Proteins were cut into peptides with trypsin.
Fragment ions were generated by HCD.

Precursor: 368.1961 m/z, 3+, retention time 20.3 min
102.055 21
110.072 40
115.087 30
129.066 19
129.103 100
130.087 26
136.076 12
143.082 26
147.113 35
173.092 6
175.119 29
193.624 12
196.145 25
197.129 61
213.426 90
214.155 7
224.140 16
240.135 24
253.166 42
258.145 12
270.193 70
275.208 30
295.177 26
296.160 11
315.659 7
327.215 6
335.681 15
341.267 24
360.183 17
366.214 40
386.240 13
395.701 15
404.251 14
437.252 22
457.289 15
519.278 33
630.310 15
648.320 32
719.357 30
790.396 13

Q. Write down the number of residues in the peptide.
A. Peptide length = 10 residues.

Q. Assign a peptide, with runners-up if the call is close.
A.
1. QLAAAEDEKK - 99%

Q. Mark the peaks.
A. 129.103 -> y1-H2O, 366.214 -> b4-H2O, 147.113 -> y1, 519.278 -> y4, 648.320 -> y5, 275.208 -> y2, 719.357 -> y6, 295.177 -> b3-H2O, 130.087 -> y1-NH3, 437.252 -> b5-H2O, 102.055 -> immonium E, 360.183 -> y6++, 224.140 -> b2-H2O, 630.310 -> y5-H2O, 395.701 -> y7++, 404.251 -> y3, 386.240 -> y3-H2O, 790.396 -> y7, 193.624 -> y3-H2O++, 296.160 -> b3-NH3, 214.155 -> a2, 315.659 -> y5-H2O++